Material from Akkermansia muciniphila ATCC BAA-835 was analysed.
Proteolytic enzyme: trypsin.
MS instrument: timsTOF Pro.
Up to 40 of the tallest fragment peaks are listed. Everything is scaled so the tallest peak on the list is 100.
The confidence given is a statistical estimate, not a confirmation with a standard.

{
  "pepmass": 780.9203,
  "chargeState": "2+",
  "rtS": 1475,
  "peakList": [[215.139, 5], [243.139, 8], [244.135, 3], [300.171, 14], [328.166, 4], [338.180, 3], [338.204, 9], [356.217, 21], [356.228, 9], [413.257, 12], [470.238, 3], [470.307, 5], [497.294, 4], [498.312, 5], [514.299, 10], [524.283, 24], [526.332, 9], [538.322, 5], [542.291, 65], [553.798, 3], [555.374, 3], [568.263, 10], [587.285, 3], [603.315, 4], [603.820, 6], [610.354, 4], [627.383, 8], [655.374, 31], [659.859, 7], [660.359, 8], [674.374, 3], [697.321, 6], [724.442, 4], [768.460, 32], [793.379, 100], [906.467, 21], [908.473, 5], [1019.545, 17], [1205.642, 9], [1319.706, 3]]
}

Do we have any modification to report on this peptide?
No, there is none to report.

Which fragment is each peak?
338.180,y(2)
568.263,y(4)
793.379,y(6)
906.467,y(7)
1019.545,y(8)
1205.642,y(9)
603.315,y(9)^2+
659.859,y(10)^2+
356.217,b(3)
542.291,b(4)
655.374,b(5)
768.460,b(6)
338.204,b(3)-H2O
524.283,b(4)-H2O
215.139,a(2)
514.299,a(4)
627.383,a(5)
300.171,int. LW
526.332,int. ILWL
660.359,y(10)^2+ iso1

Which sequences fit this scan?
EILWLLPQTEYR
Probability: 0.99

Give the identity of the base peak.
The signal at m/z 793.379 corresponds to y(6), namely the last 6 residues (PQTEYR), charge 1+.

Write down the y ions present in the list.
y2, y4, y6, y7, y8, y9 and y10.

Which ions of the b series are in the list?
b3, b4, b5 and b6.

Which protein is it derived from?
Polyprenyl synthetase (Amuc_1597, B2ULN0), residues 305 to 316.